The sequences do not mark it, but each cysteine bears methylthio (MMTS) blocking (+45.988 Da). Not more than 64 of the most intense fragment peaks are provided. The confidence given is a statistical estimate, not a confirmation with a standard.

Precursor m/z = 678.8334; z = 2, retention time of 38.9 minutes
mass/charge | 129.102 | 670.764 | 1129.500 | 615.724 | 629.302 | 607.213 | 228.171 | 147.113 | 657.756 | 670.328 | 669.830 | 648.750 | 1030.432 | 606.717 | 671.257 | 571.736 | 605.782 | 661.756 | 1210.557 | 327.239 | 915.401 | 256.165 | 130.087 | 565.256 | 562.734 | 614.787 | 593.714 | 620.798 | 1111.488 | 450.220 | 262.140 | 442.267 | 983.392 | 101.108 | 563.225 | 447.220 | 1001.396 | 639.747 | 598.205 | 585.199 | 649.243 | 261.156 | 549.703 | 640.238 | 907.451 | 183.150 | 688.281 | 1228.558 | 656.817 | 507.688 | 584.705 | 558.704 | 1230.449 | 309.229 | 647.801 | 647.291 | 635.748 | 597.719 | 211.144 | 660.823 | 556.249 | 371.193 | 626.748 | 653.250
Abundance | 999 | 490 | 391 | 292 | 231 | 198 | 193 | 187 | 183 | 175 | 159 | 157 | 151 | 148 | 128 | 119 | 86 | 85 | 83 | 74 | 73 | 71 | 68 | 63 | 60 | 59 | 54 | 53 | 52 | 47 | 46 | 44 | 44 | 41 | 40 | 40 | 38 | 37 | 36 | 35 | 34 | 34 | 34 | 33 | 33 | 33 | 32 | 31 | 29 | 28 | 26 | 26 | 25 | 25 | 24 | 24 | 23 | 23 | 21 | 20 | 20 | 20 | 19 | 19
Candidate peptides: {"VKVDNISESTDK, carrying a sodium ion in place of a proton (+21.982 Da) at an undetermined site": 0.90}
From protein: PHD finger protein 3 (PHF3, Q92576)
Location: 1525-1536
Protein's organism: Homo sapiens
Labelled peaks: y_1 (147.11); y_2 (262.14); y_4 (450.22); y_6 (688.28); y_8 (915.40); y_9 (1030.43); y_10 (1129.50); y_10^2+ (565.26); y_11^2+ (629.30); b_2 (228.17); b_3 (327.24); b_4 (442.27); b_8 (907.45); b_11 (1210.56); b_11^2+ (605.78); y_1-H2O (129.10); y_1-NH3 (130.09); y_6-NH3 (671.26); y_10-H2O (1111.49); y_10-H2O^2+ (556.25); b_2-NH3 (211.14); b_3-H2O (309.23); parent-H2O^2+ (669.83); parent-NH3^2+ (670.33); imm(K) (101.11)

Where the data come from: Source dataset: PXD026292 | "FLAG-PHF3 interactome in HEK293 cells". The material is from Homo sapiens. The enzyme used for digestion was trypsin. Data were collected with HCD fragmentation on Q Exactive.